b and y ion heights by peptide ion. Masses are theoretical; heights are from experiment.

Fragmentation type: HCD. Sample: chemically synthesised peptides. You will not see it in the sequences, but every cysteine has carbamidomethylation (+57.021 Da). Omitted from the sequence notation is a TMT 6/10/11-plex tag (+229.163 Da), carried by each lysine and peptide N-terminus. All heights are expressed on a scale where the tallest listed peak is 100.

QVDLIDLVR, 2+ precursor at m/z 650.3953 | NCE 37
m/z=387.271 | i=100 | id=y(3)
m/z=913.519 | i=94 | id=b(6)
m/z=572.324 | i=67 | id=b(3)
m/z=175.119 | i=65 | id=y(1)
m/z=728.466 | i=52 | id=y(6)
m/z=685.408 | i=42 | id=b(4)
m/z=358.229 | i=38 | id=b(1)
m/z=942.562 | i=22 | id=y(8)
m/z=1026.603 | i=21 | id=b(7)
m/z=798.492 | i=15 | id=b(5)
m/z=457.297 | i=14 | id=b(2)
m/z=843.493 | i=14 | id=y(7)
m/z=1125.672 | i=10 | id=b(8)
m/z=274.187 | i=6 | id=y(2)
m/z=502.298 | i=6 | id=y(4)
m/z=615.382 | i=5 | id=y(5)

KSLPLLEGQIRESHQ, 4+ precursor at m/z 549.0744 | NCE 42
m/z=394.276 | i=100 | id=b(3)++
m/z=499.344 | i=71 | id=b(5)++
m/z=147.076 | i=41 | id=y(1)
m/z=337.734 | i=31 | id=b(2)++
m/z=555.886 | i=21 | id=b(6)++
m/z=442.802 | i=17 | id=b(4)++
m/z=620.407 | i=11 | id=b(7)++
m/z=637.387 | i=11 | id=b(13)+++
m/z=294.218 | i=10 | id=b(1)++
m/z=712.948 | i=9 | id=b(9)++
m/z=674.460 | i=8 | id=b(2)
m/z=787.544 | i=8 | id=b(3)
m/z=954.475 | i=8 | id=y(8)
m/z=565.362 | i=7 | id=b(11)+++
m/z=284.135 | i=6 | id=y(2)
m/z=587.428 | i=6 | id=b(1)
m/z=1083.518 | i=6 | id=y(9)
m/z=648.918 | i=5 | id=b(8)++
m/z=608.377 | i=4 | id=b(12)+++
m/z=186.087 | i=3 | id=y(3)++
m/z=656.311 | i=3 | id=y(5)
m/z=683.074 | i=3 | id=b(14)+++
m/z=1196.602 | i=3 | id=y(10)
m/z=371.167 | i=2 | id=y(3)
m/z=1406.739 | i=2 | id=y(12)

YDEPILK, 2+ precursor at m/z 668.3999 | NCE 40
m/z=508.260 | i=100 | id=b(2)
m/z=376.276 | i=98 | id=y(1)
m/z=699.497 | i=61 | id=y(4)
m/z=637.303 | i=57 | id=b(3)
m/z=489.360 | i=47 | id=y(2)
m/z=847.440 | i=30 | id=b(5)
m/z=393.234 | i=22 | id=b(1)
m/z=734.356 | i=21 | id=b(4)
m/z=828.539 | i=21 | id=y(5)
m/z=960.524 | i=18 | id=b(6)
m/z=943.566 | i=10 | id=y(6)
m/z=602.444 | i=7 | id=y(3)
m/z=350.252 | i=2 | id=y(4)++